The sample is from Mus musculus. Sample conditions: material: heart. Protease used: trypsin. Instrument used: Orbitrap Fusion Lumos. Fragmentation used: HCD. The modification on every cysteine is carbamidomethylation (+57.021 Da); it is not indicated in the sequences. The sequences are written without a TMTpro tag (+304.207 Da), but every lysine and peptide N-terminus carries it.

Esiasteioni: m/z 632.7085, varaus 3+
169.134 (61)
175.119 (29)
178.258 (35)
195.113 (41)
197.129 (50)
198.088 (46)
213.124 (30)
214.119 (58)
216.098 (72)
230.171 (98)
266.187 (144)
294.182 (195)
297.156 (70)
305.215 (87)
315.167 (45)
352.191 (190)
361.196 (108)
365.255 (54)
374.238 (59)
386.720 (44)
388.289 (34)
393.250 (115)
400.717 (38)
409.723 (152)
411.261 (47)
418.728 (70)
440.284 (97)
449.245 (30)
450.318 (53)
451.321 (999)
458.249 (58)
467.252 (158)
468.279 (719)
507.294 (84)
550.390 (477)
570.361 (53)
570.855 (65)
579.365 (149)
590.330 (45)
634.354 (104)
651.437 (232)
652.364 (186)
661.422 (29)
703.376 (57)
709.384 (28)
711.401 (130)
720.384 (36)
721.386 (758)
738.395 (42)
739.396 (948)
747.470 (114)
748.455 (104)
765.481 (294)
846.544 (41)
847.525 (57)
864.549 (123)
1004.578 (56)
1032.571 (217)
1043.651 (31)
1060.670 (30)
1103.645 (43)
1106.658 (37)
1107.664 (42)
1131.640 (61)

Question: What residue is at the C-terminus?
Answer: Lysine, K.

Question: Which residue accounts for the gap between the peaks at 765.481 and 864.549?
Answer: The gap amounts to 99.068; the matching residue is valine (V) at residue mass 99.068.

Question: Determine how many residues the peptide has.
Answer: 12 residues.

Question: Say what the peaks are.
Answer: 451.321 [y1 +K] | 550.390 [y2 +V] | 651.437 [y3 +T] | 765.481 [y4 +N] | 864.549 [y5 +V] | 1060.670 [y7 +PV] | 579.365 [y8++ +P] | 468.279 [b1 +Y] | 652.364 [b3 +PS] | 739.396 [b4 +S] | 1032.571 [b7 +PPV] | 1131.640 [b8 +V] | 747.470 [y4-H2O] | 748.455 [y4-NH3] | 374.238 [y4-H2O++] | 846.544 [y5-H2O] | 847.525 [y5-NH3] | 1043.651 [y7-NH3] | 570.361 [y8-H2O++] | 570.855 [y8-NH3++] | 634.354 [b3-H2O] | 721.386 [b4-H2O] | 440.284 [a1] | 711.401 [a4] | 1004.578 [a7] | 1103.645 [a8] | 169.134 [internal PV-CO] | 195.113 [internal PP] | 197.129 [internal PV] | 198.088 [internal NT-H2O] | 214.119 [internal VN] | 216.098 [internal NT] | 294.182 [internal PPV] | 297.156 [internal VNT-H2O] | 315.167 [internal VNT] | 393.250 [internal PPVV] | 507.294 [internal PPVVN] | 305.215 [cleaved tag]

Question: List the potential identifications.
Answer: {"YPSSPPVVNTVK": "99%"}